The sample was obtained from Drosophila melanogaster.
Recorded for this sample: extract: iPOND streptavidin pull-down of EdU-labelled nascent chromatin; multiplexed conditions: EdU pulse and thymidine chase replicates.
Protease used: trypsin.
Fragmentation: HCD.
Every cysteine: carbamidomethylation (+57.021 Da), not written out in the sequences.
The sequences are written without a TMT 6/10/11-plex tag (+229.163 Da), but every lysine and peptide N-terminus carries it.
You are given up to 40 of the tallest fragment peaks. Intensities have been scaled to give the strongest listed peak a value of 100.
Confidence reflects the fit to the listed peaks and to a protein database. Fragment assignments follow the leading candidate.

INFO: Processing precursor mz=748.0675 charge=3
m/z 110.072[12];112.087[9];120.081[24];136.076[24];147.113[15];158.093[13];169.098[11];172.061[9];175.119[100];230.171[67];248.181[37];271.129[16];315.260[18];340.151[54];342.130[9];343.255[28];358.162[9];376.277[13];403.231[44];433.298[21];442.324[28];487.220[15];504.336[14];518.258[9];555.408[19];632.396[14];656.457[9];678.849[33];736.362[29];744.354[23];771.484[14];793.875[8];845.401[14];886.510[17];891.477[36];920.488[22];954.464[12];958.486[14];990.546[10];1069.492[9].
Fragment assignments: y1 (175.119), y3 (403.231), y4 (518.258), y6 (744.354), y7 (845.401), y8 (958.486), y11++ (678.849), y12++ (736.362), y13++ (793.875), b1 (343.255), b2 (442.324), b3 (555.408), b4 (656.457), b5 (771.484), b6 (886.510), b14++ (920.488), y1-NH3 (158.093), a1 (315.260), internal-EDI-H2O (340.151), internal-PED (342.130), internal-EDI (358.162), imm. R-NH3 (112.087), intact tag (230.171)
Candidate sequences:
1. IVITN[Deamidated]DQNRLTPEDIDR (prob. 99%)
Modified residues: deamidation on N5 | Elemental formula: C92[13C]4H161N26[15N]O34 | Calculated monoisotopic mass: 2241.1804 Da | Precursor mass error: +0.1 ppm | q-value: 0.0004